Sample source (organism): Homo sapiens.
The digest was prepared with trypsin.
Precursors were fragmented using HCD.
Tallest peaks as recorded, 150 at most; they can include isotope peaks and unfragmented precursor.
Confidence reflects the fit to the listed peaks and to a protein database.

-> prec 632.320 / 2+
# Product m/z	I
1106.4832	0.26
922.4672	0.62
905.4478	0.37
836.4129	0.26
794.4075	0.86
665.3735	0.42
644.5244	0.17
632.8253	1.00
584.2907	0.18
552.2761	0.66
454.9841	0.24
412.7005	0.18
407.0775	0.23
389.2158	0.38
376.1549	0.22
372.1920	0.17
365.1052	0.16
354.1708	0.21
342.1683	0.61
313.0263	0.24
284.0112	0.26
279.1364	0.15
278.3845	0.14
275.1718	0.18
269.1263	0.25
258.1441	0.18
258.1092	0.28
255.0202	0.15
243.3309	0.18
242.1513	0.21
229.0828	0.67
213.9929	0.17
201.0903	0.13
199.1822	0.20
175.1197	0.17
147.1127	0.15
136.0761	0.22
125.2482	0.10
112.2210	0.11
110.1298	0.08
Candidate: [Acetyl]-DALQEIYNQK (firm, 99%)
Formula: C55H86N14O20
Cleavages seen: 8 of 9
Order not fixed by the main ion series: D1-A2
Assignments:
imm. Y	136.0761
y1	147.1127
a2	201.0903
b2	229.0828
int. LQ	242.1513
int. QE	258.1092
y2-NH3	258.1441
y2	275.1718
b3	342.1683
y3-NH3	372.1920
y3	389.2158
y4	552.2761
y5	665.3735
y6	794.4075
y7-NH3	905.4478
y7	922.4672